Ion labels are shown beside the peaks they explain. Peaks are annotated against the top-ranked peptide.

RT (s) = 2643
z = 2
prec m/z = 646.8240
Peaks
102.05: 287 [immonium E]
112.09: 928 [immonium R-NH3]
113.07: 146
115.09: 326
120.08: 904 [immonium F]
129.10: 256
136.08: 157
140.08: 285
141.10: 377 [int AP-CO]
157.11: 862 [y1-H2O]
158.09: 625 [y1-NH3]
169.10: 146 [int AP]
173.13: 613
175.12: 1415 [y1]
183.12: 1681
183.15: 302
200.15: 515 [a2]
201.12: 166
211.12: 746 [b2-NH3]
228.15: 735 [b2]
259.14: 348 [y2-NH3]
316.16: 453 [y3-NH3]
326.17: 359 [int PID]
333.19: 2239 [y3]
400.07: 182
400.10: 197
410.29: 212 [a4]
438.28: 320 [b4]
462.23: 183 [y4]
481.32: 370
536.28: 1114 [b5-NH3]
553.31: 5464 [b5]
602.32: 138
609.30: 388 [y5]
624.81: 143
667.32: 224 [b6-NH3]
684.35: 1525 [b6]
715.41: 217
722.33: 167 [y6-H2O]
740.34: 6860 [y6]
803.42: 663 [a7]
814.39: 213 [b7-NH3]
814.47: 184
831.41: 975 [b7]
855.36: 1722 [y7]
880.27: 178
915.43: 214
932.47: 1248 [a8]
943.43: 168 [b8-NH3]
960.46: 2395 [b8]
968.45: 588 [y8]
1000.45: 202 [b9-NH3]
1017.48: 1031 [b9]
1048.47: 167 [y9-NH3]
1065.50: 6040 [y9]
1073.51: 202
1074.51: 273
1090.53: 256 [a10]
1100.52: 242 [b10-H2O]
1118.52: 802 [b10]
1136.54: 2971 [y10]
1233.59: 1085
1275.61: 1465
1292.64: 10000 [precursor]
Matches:
- RAPIDMFEGTR - 99%
Modifications: none; Precursor mass error: -0.7 ppm; Share of listed intensity explained: 87%; Cleavages seen: 10 of 10; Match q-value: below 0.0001; Measured neutral mass: 1291.633 Da; Residues the ladder does not order: none

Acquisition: The sample comes from Schistosoma mansoni. Sample details: material: esophageal fragment of adult worm; time: adult, 45 days after mouse infection. Protein digestion was performed with trypsin. MS instrument: Q Exactive HF.